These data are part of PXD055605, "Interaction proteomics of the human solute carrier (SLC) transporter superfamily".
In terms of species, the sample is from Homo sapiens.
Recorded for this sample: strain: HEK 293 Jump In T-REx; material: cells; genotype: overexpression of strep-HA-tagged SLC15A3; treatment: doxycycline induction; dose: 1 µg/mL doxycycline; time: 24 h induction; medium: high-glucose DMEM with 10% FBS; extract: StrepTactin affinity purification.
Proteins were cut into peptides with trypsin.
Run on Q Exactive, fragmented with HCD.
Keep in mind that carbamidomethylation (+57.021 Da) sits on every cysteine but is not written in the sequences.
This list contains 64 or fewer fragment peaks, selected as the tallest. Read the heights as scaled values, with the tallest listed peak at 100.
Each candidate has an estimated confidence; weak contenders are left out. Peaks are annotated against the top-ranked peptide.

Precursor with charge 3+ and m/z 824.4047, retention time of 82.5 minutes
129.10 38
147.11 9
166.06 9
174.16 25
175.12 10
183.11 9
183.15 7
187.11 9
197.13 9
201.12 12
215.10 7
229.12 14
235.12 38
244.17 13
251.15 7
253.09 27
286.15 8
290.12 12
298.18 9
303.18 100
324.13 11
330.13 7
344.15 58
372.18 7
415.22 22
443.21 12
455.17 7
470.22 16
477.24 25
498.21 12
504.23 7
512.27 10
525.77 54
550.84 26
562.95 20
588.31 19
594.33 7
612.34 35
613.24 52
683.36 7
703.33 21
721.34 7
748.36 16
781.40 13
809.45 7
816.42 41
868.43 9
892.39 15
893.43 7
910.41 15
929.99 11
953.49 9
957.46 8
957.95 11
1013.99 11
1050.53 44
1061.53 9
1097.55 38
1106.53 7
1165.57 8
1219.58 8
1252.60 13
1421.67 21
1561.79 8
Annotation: 175.12 y1 +R, 303.18 y2 +Q, 588.31 y5 +AVD, 703.33 y6 +D, 816.42 y7 +L, 953.49 y8 +H, 477.24 y8^2, 1050.53 y9 +P, 525.77 y9^2, 1165.57 y10 +D, 1252.60 y11 +S, 1561.79 y14 +PVL, 781.40 y14^2, 929.99 y17^2 +PIS, 290.12 b3 +SAM, 498.21 b5 +AH, 613.24 b6 +D, 910.41 b9 +PIS, 504.23 b10^2 +P, 1106.53 b11 +V, 1421.67 b14 +LSD, 286.15 y2-17, 892.39 b9-18, 470.22 a5, 183.11 IS-18 internal, 187.11 VD-28 internal, 197.13 PV internal, 201.12 IS internal, 215.10 VD internal, 229.12 LD internal, 235.12 PH internal, 251.15 HL internal, 253.09 HD internal, 298.18 PIS internal, 324.13 AHD internal, 415.22 VLSD internal, 455.17 MAHD internal, 512.27 PVLSD internal
Ranking:
1) SAMAHDPISPVLSDPHLDAVDQR - 0.99
PTMs: none
Elemental formula: C105H167N31O36S
Calculated monoisotopic mass: 2470.1911 Da
Mass error: +0.5 ppm
Explained intensity: 64%
Bond coverage: 15 of 22
Source protein: Glycosaminoglycan xylosylkinase (FAM20B, O75063)
Position in protein: 356-378
Taxon: Homo sapiens
Order not fixed by the main ion series: S1-M3, A4-H5, P7-S9, A19-D21